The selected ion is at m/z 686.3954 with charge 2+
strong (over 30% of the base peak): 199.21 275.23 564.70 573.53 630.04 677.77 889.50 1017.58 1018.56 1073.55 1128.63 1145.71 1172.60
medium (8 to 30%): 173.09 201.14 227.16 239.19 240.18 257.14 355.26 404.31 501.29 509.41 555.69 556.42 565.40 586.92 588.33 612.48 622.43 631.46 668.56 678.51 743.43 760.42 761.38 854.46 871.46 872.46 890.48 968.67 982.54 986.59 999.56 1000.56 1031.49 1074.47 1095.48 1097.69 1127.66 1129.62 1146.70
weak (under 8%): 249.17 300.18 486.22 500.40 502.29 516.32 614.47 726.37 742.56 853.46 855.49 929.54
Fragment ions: a2 at 199.21; b2 at 227.16; y2-H2O at 257.14; y2 at 275.23; b3 at 355.26; y3 at 404.31; y8 2+ at 509.41; y9 2+ at 573.53; b5 at 612.48; y5-NH3 at 614.47; y10 2+ at 630.04; y5 at 631.46; parent-H2O 2+ at 677.77; y6-H2O at 742.56; y6-NH3 at 743.43; y6 at 760.42; y6 iso1 at 761.38; b7 at 855.49; y7-H2O at 871.46; y7 at 889.50; y7 iso1 at 890.48; b8 at 968.67; y8-H2O at 999.56; y8 at 1017.58; y8 iso1 at 1018.56; b9 at 1097.69; y9-H2O at 1127.66; y9-NH3 at 1128.63; y9-NH3 iso1 at 1129.62; y9 at 1145.71; y9 iso1 at 1146.70
Peptide: LIQKEENLEKK
P(correct): 99%
Close rivals: none
Calculated monoisotopic mass: 1370.7769 Da
Precursor mass error: -0.5 ppm
Intensity explained: 56%
Backbone bonds with an ion: 9 of 10
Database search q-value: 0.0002
Neutral mass: 1370.776 Da

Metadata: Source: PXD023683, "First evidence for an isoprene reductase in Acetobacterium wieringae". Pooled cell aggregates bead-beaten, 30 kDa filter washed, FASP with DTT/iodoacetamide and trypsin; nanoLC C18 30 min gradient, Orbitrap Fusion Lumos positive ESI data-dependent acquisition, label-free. Sample details: organism: enrichment culture (Acetobacterium wieringae and Comamonas sp.); material: cells; medium: H2/bicarbonate minimal medium; treatment: no isoprene; time: 10 days. enzyme=trypsin. Fragmentation was carried out by HCD, with Orbitrap Fusion Lumos as the instrument. Fragment m/z values are accurate only to about 0.5.